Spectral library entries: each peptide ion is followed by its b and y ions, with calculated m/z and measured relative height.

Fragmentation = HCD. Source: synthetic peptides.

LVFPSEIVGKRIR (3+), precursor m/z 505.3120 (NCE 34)
175.1190	5	y1
213.1598	28	b2
288.2030	1	y2
315.2139	2	y5²⁺
360.2282	1	b3
364.7481	1	y6²⁺
421.2902	6	y7²⁺
485.8115	4	y8²⁺
529.3275	24	y9²⁺
577.8538	100	y10²⁺
629.4205	2	y5
651.3881	93	y11²⁺
700.9222	10	y12²⁺
728.4890	2	y6

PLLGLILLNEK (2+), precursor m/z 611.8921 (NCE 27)
147.1128	3	y1
211.1441	83	b2
276.1554	3	y2
324.2282	24	b3
381.2496	14	b4
390.1983	12	y3
494.3337	16	b5
503.2824	15	y4
506.8237	1	y9²⁺
563.3657	1	y10²⁺
607.4178	12	b6
616.3665	24	y5
720.5018	7	b7
729.4505	31	y6
833.5859	3	b8
842.5346	12	y7
899.5560	68	y8
947.6288	1	b9
1012.6401	100	y9
1076.6714	2	b10
1125.7241	17	y10

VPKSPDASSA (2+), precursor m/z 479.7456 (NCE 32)
177.0870	100	y2
197.1284	16	b2
264.1190	9	y3
312.6712	4	b6²⁺
325.2234	9	b3
348.1898	8	b7²⁺
391.7058	7	b8²⁺
412.2554	8	b4
430.2114	43	y9²⁺
547.2358	15	y6
624.3351	6	b6
634.2679	14	y7
695.3723	28	b7
762.3629	21	y8
782.4043	36	b8
859.4156	50	y9

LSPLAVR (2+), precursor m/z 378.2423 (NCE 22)
201.1234	11	b2
278.1843	100	y5²⁺
321.7003	5	y6²⁺
345.2245	10	y3
458.3085	8	y4
555.3613	38	y5
642.3933	5	y6

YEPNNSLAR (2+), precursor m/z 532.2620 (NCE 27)
246.1561	1	y2
293.1132	17	b2
386.2090	100	y7²⁺
446.2722	2	y4
560.3151	3	y5
674.3580	3	y6
771.4108	40	y7

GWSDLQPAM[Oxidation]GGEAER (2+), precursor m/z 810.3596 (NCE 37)
175.1190	29	y1
244.1080	77	b2
304.1616	3	y2
331.1401	10	b3
375.1987	19	y3
446.1670	16	b4
467.2084	10	y9²⁺
559.2511	13	b5
561.2627	6	y5
618.2842	35	y6
765.3196	6	y7
836.3567	10	y8
933.4095	100	y9
1061.4680	10	y10
1376.6111	3	y13

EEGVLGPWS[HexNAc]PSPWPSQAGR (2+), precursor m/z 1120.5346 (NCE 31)
175.1190	2	y1
232.1404	6	y2
303.1775	5	y3
316.1139	8	b3
415.1823	14	b4
528.2664	6	b5
585.2878	8	b6
615.3209	52	y6
801.4002	2	y7
868.4199	5	b8
898.4530	28	y8
985.4850	6	y9
1082.5377	100	y10
1372.6492	2	y11
1655.7812	2	y13

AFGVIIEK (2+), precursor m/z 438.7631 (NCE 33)
147.1128	19	y1
219.1128	26	b2
276.1554	37	y2
375.2027	2	b4
389.2395	55	y3
403.2445	3	y7²⁺
502.3235	35	y4
601.3920	11	y5
658.4134	100	y6
805.4818	8	y7

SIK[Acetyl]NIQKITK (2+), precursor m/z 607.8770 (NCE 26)
147.1128	38	y1
201.1234	16	b2
248.1605	28	y2
361.2445	14	y3
371.2289	27	b3
427.7584	5	b7²⁺
485.2718	13	b4
489.3395	14	y4
507.8189	100	y8²⁺
534.8242	7	b9²⁺
564.3610	9	y9²⁺
617.3981	18	y5
730.4822	8	y6
844.5251	52	y7
967.5935	22	b8
1014.6306	58	y8
1068.6411	26	b9

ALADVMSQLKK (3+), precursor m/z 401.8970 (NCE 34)
147.1128	23	y1
185.1284	54	b2
256.1656	3	b3
275.2078	42	y2
302.1949	3	y5²⁺
367.7151	11	y6²⁺
371.1925	3	b4
388.2918	26	y3
417.2493	15	y7²⁺
470.2609	1	b5
474.7628	10	y8²⁺
510.2813	10	y9²⁺
516.3504	10	y4
603.3824	97	y5
734.4229	100	y6
833.4913	26	y7
948.5182	17	y8
1019.5554	4	y9

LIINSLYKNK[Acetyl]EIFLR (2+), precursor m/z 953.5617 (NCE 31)
175.1190	25	y1
227.1754	100	b2
288.2030	5	y2
340.2595	13	b3
435.2714	22	y3
454.3024	4	b4
541.3344	17	b5
545.3244	3	y8²⁺
548.3555	24	y4
626.8561	6	y9²⁺
677.3981	16	y5
726.9141	25	y11²⁺
783.9355	6	y12²⁺
840.4776	14	y13²⁺
847.5036	17	y6
961.5466	64	y7
1089.6415	44	y8
1252.7048	49	y9
1365.7889	16	y10
1452.8209	17	y11
1566.8639	12	y12

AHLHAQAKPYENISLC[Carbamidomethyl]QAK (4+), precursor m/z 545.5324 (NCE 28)
147.1128	3	y1
209.1033	10	b2
218.1499	2	y2
310.1653	4	y5²⁺
322.1874	5	b3
329.6746	4	b6²⁺
346.2085	4	y3
353.6812	5	y6²⁺
365.1932	2	b7²⁺
410.2233	3	y7²⁺
416.2158	10	b11³⁺
454.2301	13	b12³⁺
459.2463	7	b4
491.9247	5	b13³⁺
506.2391	33	y4
520.9354	4	b14³⁺
530.2834	3	b5
559.2987	3	b10²⁺
619.3232	38	y5
623.8200	21	b11²⁺
657.6754	4	y17³⁺
658.3420	11	b6
680.8415	63	b12²⁺
703.3617	3	y18³⁺
706.3552	100	y6
729.3791	10	b7
737.3835	7	b13²⁺
780.8995	4	b14²⁺
819.4393	8	y7
857.4741	4	b8
860.9380	2	y15²⁺
933.4822	4	y8

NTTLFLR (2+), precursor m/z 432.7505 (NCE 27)
175.1190	11	y1
216.0979	27	b2
274.6814	3	y4²⁺
288.2030	10	y2
317.1456	2	b3
375.7291	1	y6²⁺
435.2714	49	y3
548.3555	61	y4
649.4032	100	y5
750.4509	9	y6